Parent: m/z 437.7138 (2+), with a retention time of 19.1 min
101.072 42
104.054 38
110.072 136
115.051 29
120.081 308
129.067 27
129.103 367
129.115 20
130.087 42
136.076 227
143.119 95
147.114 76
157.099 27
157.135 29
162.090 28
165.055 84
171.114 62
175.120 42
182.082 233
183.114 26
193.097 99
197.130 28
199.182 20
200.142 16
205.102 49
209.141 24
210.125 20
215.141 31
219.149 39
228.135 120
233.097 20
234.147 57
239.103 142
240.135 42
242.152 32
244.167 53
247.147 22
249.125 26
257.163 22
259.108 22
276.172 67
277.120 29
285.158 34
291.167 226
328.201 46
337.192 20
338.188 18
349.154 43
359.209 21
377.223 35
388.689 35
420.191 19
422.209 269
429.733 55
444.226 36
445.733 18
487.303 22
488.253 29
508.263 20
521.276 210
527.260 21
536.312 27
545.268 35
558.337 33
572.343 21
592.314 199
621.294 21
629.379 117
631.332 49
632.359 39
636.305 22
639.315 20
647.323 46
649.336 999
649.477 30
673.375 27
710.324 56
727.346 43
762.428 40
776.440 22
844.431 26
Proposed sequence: FKTMQGY (0.90)
Modified residues: none; Bonds covered: 6 of 6; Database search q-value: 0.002; Termini: one end was not made by the enzyme
Peak annotations: immonium Q = 101.072, immonium M = 104.054, immonium F = 120.081, immonium Y = 136.076, y1+ = 182.082, y2+ = 239.103, b2+ = 276.172, y3-H2O+ = 349.154, b3-H2O+ = 359.209, b3+ = 377.223, b4+ = 508.263, y6-NH3+ = 710.324, y6+ = 727.346

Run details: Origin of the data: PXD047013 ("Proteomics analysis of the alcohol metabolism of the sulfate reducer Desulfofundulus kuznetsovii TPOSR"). Sample species: Desulfofundulus sp. TPOSR. Conditions of this sample: strain: TPOSR (DSM 110707); genome: GCF_011393055.1; material: cells; treatment: lactate (20 mM) as electron donor; time: mid-exponential phase. Digest: trypsin. For these measurements the instrument was Orbitrap Exploris 480 and fragmentation was done by HCD.